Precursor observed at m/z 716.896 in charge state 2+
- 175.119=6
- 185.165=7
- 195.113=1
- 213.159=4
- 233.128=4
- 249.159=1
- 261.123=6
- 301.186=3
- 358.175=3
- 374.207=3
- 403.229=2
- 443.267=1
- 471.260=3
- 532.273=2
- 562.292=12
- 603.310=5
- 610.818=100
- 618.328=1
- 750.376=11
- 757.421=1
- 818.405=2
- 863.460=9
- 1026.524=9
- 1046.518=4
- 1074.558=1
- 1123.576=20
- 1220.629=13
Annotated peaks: y1 = 175.119, a2 = 185.165, int(PP) = 195.113, b2 = 213.159, int(PY-CO) = 233.128, int(PY) = 261.123, int(PPY) = 358.175, int(PYL) = 374.207, y3 = 403.229, int(LPPY) = 471.260, y4 = 532.273, y9++ = 562.292, y5 = 603.310, y10++ = 610.818, int(PPYLF) = 618.328, y6 = 750.376, y7 = 863.460, y8 = 1026.524, y9 = 1123.576, y10 = 1220.629
Potential peptides:
* VLPPYLFAELDR: very strong, 99%
Molecular formula: C69H105N15O18; Calculated monoisotopic mass: 1431.7762 Da; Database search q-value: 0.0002; Precursor neutral mass: 1431.777 Da; Stretches of unproven order: V1-L2, L10-D11

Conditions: organism=Aquifex aeolicus. Experimental condition: strain: VF5; material: cells; medium: SME mineral medium with H2/CO2 and thiosulfate; time: late exponential phase; extract: soluble fraction. For digestion, trypsin was used. Measured on Q Exactive (HCD).